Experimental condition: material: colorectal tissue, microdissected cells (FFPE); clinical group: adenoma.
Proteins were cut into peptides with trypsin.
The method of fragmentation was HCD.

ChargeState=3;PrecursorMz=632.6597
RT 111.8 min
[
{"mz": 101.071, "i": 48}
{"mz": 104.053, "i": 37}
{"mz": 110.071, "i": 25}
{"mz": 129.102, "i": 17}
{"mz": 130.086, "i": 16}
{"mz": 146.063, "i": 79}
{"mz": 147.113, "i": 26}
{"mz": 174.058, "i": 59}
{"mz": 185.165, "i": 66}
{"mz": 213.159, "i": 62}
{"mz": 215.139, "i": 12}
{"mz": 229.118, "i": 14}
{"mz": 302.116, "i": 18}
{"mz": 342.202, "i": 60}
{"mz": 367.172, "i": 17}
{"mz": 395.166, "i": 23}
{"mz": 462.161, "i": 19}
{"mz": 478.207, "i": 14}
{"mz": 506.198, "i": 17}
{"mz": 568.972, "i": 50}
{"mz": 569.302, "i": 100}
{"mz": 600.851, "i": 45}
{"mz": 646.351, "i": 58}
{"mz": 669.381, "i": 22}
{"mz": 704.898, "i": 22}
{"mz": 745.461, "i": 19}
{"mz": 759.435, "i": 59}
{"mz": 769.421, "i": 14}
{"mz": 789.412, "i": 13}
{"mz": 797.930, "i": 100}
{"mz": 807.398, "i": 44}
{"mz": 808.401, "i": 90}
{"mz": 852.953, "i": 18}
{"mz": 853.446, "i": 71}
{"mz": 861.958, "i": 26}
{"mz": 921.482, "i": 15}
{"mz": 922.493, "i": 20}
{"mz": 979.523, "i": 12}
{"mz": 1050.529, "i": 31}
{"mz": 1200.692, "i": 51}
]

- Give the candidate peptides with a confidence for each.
  [Acetyl]-MQGEAHPSASLIDRTIK
Certainty: 99%

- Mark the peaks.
  101.071 -> imm. Q; 104.053 -> imm. M; 110.071 -> imm. H; 129.102 -> y1-H2O; 130.086 -> y1-NH3; 146.063 -> a1; 147.113 -> y1; 174.058 -> b1; 215.139 -> internal-TI; 229.118 -> internal-ID; 302.116 -> b2; 342.202 -> internal-LID; 395.166 -> internal-GEAH; 600.851 -> y11++; 669.381 -> y12++; 704.898 -> y13++; 745.461 -> y6; 769.421 -> y14++; 789.412 -> y15-NH3++; 797.930 -> y15++; 852.953 -> y16-H2O++; 853.446 -> y16-NH3++; 861.958 -> y16++; 1200.692 -> y11
Probable co-eluting peptide: DGNGYISAAELR (2+), giving 646.351 -> y6; 759.435 -> y7; 922.493 -> y8; 979.523 -> y9